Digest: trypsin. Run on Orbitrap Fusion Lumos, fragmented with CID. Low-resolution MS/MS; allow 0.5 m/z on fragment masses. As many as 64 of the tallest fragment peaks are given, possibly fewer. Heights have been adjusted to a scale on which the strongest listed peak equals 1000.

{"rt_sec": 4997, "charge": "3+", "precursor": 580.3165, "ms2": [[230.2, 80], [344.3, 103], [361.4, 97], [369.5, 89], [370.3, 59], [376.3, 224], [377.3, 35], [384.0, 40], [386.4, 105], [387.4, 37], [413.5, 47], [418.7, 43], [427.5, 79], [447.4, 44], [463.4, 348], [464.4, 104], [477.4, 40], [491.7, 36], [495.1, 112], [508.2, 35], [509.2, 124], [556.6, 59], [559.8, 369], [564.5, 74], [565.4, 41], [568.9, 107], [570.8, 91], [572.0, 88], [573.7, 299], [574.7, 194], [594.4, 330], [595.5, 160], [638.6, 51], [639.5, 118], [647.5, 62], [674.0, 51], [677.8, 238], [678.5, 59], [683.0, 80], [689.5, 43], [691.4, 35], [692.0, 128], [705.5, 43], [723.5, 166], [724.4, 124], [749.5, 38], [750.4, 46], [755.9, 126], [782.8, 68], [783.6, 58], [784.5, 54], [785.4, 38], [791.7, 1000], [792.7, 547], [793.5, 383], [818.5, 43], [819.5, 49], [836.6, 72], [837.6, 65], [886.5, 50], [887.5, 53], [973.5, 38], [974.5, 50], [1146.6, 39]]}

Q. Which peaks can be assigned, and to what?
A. 376.3 = y(1) +K(tmt); 463.4 = y(2) +S; 594.4 = y(3) +M; 723.5 = y(4) +E; 886.5 = y(5) +Y; 973.5 = y(6) +S; 677.8 = y(9)++ +PPW; 386.4 = b(1) +(tmt)-R; 384.0 = b(4)++ +PPW; 427.5 = b(5)++ +S; 509.2 = b(6)++ +Y; 705.5 = y(4)-H2O; 749.5 = b(4)-NH3; 836.6 = b(5)-NH3; 377.3 = y(1) 13C; 387.4 = b(1) 13C; 464.4 = y(2) 13C; 595.5 = y(3) 13C

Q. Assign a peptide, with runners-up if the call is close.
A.
1. (tmt)-RPPWSYEMSK(tmt) (prob. 0.99)

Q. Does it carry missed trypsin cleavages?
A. Zero.

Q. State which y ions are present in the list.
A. y1, y2, y3, y4, y5, y6 and y9.

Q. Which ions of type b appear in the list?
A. b1, b4, b5 and b6.